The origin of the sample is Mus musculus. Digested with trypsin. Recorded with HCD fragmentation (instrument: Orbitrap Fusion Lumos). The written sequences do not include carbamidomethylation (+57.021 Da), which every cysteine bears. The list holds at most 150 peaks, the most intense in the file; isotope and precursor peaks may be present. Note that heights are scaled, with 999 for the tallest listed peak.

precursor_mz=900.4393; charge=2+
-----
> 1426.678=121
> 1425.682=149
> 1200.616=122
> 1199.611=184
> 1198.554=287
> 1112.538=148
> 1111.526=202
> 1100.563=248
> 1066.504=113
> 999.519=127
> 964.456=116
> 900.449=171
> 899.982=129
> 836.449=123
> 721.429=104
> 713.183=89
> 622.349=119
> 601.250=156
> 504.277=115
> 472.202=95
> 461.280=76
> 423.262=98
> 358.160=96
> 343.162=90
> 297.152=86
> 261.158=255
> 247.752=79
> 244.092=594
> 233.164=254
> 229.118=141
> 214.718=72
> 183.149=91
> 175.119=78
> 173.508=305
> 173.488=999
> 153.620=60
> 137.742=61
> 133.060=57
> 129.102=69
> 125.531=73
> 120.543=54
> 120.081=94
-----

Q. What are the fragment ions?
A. 423.26 -> y3 +YIK; 622.35 -> y5 +AQ; 721.43 -> y6 +V; 836.45 -> y7 +D; 999.52 -> y8 +Y; 1100.56 -> y9 +T; 1199.61 -> y10 +V; 244.09 -> b2 +DQ; 343.16 -> b3 +V; 472.20 -> b4 +E; 601.25 -> b5 +E; 129.10 -> y1-H2O; 358.16 -> int. VEE; 1200.62 -> y10+i

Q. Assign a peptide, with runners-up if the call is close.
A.
  DQVEEVTYDVAQYIK | 99%

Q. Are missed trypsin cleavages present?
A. No, none.